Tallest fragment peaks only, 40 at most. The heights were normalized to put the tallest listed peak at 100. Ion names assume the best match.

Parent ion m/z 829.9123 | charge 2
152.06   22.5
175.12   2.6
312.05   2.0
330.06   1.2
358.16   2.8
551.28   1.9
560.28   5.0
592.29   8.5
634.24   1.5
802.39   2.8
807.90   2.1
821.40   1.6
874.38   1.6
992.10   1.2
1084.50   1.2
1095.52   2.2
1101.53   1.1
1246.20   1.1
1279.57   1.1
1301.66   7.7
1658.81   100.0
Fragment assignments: 175.12 [y1 +R], 592.29 [y4 +C[+57.0215]TR], 1101.53 [y9], 551.28 [y9(2+)], 1301.66 [y11 +VT], 358.16 [b3 +IED], 874.38 [y7-NH3], 821.40 [p-NH3(2+)], 1658.81 [p]
Likeliest peptide: IEDVTPIPSDC[+57.0215]TRR
Estimated confidence: high, 90%
PTMs: carbamidomethylation on C11 | Elemental formula: C68H115N21O25S | Mass error: +0.4 ppm | Matched intensity: 74% | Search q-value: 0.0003 | Species: Caenorhabditis elegans | Precursor neutral mass: 1657.810 Da

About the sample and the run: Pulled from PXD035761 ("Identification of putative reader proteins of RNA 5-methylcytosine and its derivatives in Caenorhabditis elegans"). organism=Caenorhabditis elegans. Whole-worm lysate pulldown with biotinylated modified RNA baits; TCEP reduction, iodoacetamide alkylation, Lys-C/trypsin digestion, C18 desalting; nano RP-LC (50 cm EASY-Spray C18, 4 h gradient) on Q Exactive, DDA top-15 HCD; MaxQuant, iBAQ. Sample conditions: material: whole worm lysate, RNA bait pulldown; time: gravid adult; medium: NGM plates with E. coli HB101. The sample was digested using trypsin. The instrument used was Q Exactive. These are deconvoluted peaks, so an ion of higher charge, the precursor included, can appear at its 1+ m/z.